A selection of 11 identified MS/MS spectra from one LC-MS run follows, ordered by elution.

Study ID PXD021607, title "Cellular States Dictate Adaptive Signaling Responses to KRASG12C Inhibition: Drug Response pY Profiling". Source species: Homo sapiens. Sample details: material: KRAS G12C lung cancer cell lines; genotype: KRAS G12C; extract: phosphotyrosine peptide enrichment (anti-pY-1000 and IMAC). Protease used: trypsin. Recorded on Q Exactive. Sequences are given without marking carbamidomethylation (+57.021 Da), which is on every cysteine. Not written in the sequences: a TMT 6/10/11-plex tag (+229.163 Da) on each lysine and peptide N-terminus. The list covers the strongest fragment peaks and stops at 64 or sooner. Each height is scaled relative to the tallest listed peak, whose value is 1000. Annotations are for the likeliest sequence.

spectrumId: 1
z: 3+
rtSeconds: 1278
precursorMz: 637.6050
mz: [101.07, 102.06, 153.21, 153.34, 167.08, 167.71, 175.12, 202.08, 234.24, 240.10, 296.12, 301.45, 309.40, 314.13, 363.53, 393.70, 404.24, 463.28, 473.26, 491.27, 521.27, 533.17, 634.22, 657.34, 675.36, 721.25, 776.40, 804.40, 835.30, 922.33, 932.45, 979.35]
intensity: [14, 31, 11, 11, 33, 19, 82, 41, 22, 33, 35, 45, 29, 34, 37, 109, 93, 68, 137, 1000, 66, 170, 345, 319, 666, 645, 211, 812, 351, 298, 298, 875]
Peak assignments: 175.12 -> y1+, 533.17 -> y3+, 634.22 -> y4+, 721.25 -> y5+, 835.30 -> y6+, 922.33 -> y7+, 979.35 -> y8+, 491.27 -> b3+, 675.36 -> b5+, 804.40 -> b6+, 932.45 -> b7+, 473.26 -> b3-H2O+, 657.34 -> b5-H2O+, 463.28 -> a3+, 776.40 -> a6+, 202.08 -> internal SN, 296.12 -> internal PSE-H2O, 314.13 -> internal PSE, 101.07 -> immonium Q, 102.06 -> immonium E
Likeliest peptide: SSSPSEQGSNSTY[Phospho]DR, 0.99

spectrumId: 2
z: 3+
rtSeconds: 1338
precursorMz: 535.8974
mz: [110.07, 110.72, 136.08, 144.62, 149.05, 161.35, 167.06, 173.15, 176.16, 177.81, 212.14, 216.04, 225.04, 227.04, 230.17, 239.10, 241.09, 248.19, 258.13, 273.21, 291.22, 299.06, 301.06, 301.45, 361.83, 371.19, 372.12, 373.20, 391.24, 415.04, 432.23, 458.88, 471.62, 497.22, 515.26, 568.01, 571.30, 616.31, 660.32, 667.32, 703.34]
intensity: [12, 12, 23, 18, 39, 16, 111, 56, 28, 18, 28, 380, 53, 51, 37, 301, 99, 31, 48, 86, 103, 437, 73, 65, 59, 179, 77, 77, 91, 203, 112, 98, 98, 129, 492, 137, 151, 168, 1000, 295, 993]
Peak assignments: 515.26 -> y4+, 258.13 -> y4++, 616.31 -> y5+, 703.34 -> y6+, 432.23 -> b2+, 660.32 -> b4+, 136.08 -> immonium Y, 216.04 -> immonium Y(ph), 230.17 -> tag ion
Likeliest peptide: SDNNY[Phospho]STPNER, 0.95

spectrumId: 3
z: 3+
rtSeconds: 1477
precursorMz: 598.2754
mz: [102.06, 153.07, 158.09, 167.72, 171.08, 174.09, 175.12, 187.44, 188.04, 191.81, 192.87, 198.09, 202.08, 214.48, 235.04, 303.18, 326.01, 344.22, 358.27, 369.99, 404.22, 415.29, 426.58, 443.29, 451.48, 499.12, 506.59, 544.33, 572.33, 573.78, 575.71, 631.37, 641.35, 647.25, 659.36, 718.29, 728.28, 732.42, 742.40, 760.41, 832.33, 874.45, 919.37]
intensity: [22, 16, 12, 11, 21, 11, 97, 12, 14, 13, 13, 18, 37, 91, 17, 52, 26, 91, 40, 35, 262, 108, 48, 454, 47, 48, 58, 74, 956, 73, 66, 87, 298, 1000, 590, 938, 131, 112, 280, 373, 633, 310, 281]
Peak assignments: 175.12 -> y1+, 303.18 -> y2+, 404.22 -> y3+, 647.25 -> y4+, 718.29 -> y5+, 832.33 -> y6+, 919.37 -> y7+, 344.22 -> b1+, 443.29 -> b2+, 572.33 -> b3+, 659.36 -> b4+, 760.41 -> b5+, 874.45 -> b6+, 158.09 -> y1-NH3+, 641.35 -> b4-H2O+, 742.40 -> b5-H2O+, 544.33 -> a3+, 631.37 -> a4+, 174.09 -> internal NS-CO, 202.08 -> internal NS, 102.06 -> immonium E
Likeliest peptide: NVESTNSNAY[Phospho]TQR, 0.99

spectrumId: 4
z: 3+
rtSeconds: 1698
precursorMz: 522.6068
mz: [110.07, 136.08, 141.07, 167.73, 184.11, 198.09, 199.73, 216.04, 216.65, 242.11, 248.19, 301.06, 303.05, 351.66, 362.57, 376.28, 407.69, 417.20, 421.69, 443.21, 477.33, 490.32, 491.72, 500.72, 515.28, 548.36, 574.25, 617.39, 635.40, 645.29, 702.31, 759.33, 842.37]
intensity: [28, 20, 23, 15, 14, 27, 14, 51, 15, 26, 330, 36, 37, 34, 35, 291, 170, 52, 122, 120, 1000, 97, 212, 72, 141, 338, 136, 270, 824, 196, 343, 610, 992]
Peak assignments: 376.28 -> y1+, 477.33 -> y2+, 548.36 -> y3+, 635.40 -> y4+, 574.25 -> b2+, 645.29 -> b3+, 702.31 -> b4+, 759.33 -> b5+, 617.39 -> y4-H2O+, 842.37 -> b6-H2O+, 136.08 -> immonium Y, 216.04 -> immonium Y(ph)
Likeliest peptide: TY[Phospho]AGGTASATK, 0.99

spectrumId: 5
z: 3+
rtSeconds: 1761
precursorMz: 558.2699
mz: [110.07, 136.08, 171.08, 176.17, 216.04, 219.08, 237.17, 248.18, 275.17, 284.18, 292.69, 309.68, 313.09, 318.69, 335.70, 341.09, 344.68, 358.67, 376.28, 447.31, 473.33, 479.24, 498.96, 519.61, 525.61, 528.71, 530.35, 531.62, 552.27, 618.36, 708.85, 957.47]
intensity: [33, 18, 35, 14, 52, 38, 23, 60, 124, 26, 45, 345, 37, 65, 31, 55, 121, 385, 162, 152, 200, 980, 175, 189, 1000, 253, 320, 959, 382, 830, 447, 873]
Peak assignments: 376.28 -> y1+, 473.33 -> y2+, 237.17 -> y2++, 530.35 -> y3+, 957.47 -> y6+, 479.24 -> y6++, 275.17 -> b2++, 358.67 -> b3++, 528.71 -> b5++, 618.36 -> b3-H3PO4+, 309.68 -> b3-H3PO4++, 525.61 -> parent-H3PO4+++, 552.27 -> parent-H2O+++, 313.09 -> internal PY[Phospho]-CO, 341.09 -> internal PY[Phospho], 136.08 -> immonium Y, 216.04 -> immonium Y(ph)
Likeliest peptide: YRS[Phospho]PY[Phospho]SGPK, 0.90

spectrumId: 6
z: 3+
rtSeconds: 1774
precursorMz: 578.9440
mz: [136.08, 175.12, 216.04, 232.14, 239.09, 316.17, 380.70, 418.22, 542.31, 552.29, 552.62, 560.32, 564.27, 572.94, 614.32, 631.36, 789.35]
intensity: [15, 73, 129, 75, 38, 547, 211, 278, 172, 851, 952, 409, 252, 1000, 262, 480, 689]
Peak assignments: 175.12 -> y1+, 232.14 -> y2+, 418.22 -> y3+, 316.17 -> y5++, 380.70 -> y6++, 560.32 -> b4+, 631.36 -> b5+, 614.32 -> y5-NH3+, 542.31 -> b4-H2O+, 572.94 -> parent-H2O+++, 136.08 -> immonium Y, 216.04 -> immonium Y(ph)
Likeliest peptide: AGTTATY[Phospho]EGRWGR, 0.90 / AGTTAT[Phospho]YEGRWGR, 0.05
Too few site-determining ions to place the modification firmly.

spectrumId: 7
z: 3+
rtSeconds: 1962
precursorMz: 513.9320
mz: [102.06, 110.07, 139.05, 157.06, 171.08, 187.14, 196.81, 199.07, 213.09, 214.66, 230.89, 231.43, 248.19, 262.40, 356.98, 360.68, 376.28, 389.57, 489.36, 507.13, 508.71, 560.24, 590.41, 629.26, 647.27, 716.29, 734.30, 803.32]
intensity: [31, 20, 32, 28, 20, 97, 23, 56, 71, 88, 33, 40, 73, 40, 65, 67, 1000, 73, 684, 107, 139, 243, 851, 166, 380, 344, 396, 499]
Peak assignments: 376.28 -> y1+, 489.36 -> y2+, 590.41 -> y3+, 560.24 -> b2+, 647.27 -> b3+, 734.30 -> b4+, 629.26 -> b3-H2O+, 716.29 -> b4-H2O+, 803.32 -> b5-H2O+, 102.06 -> immonium E
Likeliest peptide: SY[Phospho]SSSETLK, 0.98

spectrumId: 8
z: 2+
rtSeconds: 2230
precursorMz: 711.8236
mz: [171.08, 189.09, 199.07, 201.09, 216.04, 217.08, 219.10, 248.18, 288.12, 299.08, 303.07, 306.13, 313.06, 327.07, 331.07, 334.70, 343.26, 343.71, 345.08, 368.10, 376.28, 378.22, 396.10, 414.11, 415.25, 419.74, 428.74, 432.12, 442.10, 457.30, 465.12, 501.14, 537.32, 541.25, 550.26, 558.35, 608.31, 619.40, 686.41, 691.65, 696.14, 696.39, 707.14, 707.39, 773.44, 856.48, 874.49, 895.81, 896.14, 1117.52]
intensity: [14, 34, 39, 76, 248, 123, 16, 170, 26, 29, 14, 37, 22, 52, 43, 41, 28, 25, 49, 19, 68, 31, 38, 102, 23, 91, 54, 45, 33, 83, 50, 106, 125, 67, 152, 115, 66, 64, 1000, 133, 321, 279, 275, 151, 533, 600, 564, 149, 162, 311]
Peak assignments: 219.10 -> y2+, 306.13 -> y3+, 343.26 -> b1+, 457.30 -> b2+, 558.35 -> b3+, 686.41 -> b4+, 773.44 -> b5+, 874.49 -> b6+, 1117.52 -> b7+, 201.09 -> y2-H2O+, 288.12 -> y3-H2O+, 856.48 -> b6-H2O+, 171.08 -> internal ST-H2O, 189.09 -> internal ST, 199.07 -> internal SE-H2O, 217.08 -> internal SE, 303.07 -> internal Y[Phospho]S-CO, 313.06 -> internal Y[Phospho]S-H2O, 327.07 -> internal TY[Phospho]-H2O, 331.07 -> internal Y[Phospho]S, 345.08 -> internal TY[Phospho], 414.11 -> internal STY[Phospho]-H2O, 432.12 -> internal STY[Phospho], 216.04 -> immonium Y(ph)
Likeliest peptide: LNTQSTY[Phospho]SEA, 0.95

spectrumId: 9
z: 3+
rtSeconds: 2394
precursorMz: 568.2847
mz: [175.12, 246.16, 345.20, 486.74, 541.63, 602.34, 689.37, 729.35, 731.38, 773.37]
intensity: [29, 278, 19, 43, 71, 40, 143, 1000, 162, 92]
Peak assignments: 175.12 -> y1+, 246.16 -> y2+, 486.74 -> y7++, 345.20 -> b1+, 602.34 -> b4+, 731.38 -> b5+, 729.35 -> b10++
Likeliest peptide: DLGSELVRY[Phospho]DAR, 0.90

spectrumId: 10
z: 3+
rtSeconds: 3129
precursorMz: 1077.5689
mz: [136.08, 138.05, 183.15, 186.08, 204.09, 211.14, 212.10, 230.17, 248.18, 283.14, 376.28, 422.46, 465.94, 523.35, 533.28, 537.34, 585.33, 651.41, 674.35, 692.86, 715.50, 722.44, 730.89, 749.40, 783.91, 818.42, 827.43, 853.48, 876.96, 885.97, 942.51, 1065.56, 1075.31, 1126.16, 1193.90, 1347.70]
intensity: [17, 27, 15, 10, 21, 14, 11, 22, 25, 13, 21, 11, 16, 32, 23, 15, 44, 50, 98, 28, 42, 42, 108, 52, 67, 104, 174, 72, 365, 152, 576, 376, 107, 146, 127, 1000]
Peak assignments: 376.28 -> y1+, 523.35 -> y2+, 651.41 -> y3+, 722.44 -> y4+, 853.48 -> y5+, 1065.56 -> y7+, 533.28 -> y7++, 1347.70 -> y10+, 674.35 -> y10++, 730.89 -> y11++, 692.86 -> b8++, 749.40 -> b9++, 885.97 -> b12++, 942.51 -> b13++, 783.91 -> b10-H2O++, 827.43 -> b11-H2O++, 876.96 -> b12-H2O++, 183.15 -> internal LP-CO, 211.14 -> internal LP, 212.10 -> internal PN, 283.14 -> internal PNA, 136.08 -> immonium Y, 230.17 -> tag ion
Likeliest peptide: KQPAGNY[Phospho]SLSSVLPNAPDMAQFK, 0.98

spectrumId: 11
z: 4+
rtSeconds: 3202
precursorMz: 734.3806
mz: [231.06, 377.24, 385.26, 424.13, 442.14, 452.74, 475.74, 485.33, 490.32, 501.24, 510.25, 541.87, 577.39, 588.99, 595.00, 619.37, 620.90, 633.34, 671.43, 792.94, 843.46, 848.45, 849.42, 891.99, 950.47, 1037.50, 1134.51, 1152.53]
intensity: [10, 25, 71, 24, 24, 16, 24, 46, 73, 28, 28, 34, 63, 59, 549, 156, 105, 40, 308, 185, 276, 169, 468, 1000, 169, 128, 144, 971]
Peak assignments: 385.26 -> y3+, 485.33 -> y7++, 541.87 -> y8++, 577.39 -> y9++, 620.90 -> y10++, 671.43 -> y11++, 792.94 -> y12++, 843.46 -> y13++, 891.99 -> y14++, 595.00 -> y14+++, 633.34 -> y15+++, 377.24 -> b1+, 490.32 -> b2+, 619.37 -> b3+, 849.42 -> b5+, 950.47 -> b6+, 1037.50 -> b7+, 1152.53 -> b8+, 1134.51 -> b8-H2O+, 231.06 -> internal DD, 424.13 -> internal PTY[Phospho]-H2O, 442.14 -> internal PTY[Phospho]
Likeliest peptide: FLEDDTSDPTY[Phospho]TSALGGKIPIR, 0.95